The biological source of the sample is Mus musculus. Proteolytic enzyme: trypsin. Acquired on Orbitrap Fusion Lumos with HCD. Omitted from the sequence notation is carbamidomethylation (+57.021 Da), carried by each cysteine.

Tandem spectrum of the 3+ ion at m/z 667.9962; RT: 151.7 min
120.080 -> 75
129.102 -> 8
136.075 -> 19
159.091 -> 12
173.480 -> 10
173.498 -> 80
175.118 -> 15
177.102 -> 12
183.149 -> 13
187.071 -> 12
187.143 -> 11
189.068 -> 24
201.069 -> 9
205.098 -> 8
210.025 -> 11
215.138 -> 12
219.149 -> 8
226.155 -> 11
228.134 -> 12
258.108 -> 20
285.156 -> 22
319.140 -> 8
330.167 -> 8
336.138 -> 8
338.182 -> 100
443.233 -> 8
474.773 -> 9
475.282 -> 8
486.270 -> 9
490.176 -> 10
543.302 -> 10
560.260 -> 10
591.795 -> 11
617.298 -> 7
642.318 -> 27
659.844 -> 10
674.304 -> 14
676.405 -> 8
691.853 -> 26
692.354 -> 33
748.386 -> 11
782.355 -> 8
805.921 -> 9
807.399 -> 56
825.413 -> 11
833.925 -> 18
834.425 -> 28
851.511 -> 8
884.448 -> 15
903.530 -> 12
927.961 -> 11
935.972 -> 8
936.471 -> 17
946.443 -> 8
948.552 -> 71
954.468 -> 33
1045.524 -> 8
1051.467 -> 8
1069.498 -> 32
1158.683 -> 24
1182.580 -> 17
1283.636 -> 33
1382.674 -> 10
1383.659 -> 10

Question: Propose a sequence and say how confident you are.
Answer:
- MGFGNLVTLDFPKEDYR | confident

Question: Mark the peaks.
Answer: 120.080 imm F, 136.075 imm Y, 175.118 y1, 177.102 internal GF-CO, 187.143 internal TL-CO, 189.068 b2, 205.098 internal GF, 215.138 internal TL, 226.155 internal PK, 228.134 internal NL, 285.156 internal GNL, 319.140 internal FGN, 330.167 internal TLD, 336.138 b3, 338.182 y2, 490.176 b5-NH3, 591.795 y9^2, 642.318 y10^2, 691.853 y11^2, 692.354 y11^2+i, 748.386 y12^2, 807.399 y6, 825.413 y14-NH3^2, 833.925 y14^2, 834.425 y14^2+i, 935.972 y16^2, 936.471 y16^2+i, 954.468 y7, 1069.498 y8, 1182.580 y9, 1283.636 y10

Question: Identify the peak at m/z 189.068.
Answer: At m/z 189.068 the ion is b2, which denotes the first 2 residues (MG), charge 1+.

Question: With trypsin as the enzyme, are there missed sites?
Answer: 1 left uncut: after K13.